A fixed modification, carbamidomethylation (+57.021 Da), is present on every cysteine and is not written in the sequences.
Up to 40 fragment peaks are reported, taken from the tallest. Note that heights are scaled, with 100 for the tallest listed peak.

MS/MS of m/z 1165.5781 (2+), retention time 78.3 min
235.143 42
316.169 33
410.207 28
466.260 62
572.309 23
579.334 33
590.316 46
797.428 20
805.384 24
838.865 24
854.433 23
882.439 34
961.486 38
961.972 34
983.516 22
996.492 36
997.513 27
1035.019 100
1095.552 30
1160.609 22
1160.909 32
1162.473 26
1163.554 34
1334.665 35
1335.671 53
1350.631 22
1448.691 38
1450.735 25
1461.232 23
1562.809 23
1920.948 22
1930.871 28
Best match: VYFPDFLNPAAATFWSNEIK (confidence 90%)
Modified residues: none | Molecular formula: C113H156N24O30 | Monoisotopic mass: 2329.1419 Da | Precursor mass error: -0.1 ppm | Share of listed intensity explained: 36% | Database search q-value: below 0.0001 | Neutral mass: 2329.142 Da | Order taken from the database: V1-F3, P4-L7, P9-A11, A12-W15, S16-K20
Peaks accounted for:
- 1335.671: y12 isotope
- 590.316: y5
- 235.143: a2
- 1448.691: y13
- 996.492: b8
- 1334.665: y12
- 882.439: b7
- 1095.552: y9
- 410.207: b3
- 572.309: y5-H2O
- 1920.948: y17

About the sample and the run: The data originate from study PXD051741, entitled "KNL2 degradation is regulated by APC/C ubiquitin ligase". Biological source: Arabidopsis thaliana. The sample: extract: IgG bead affinity purification, in-gel tryptic digest. Proteins were digested with trypsin. The spectra were recorded on maXis.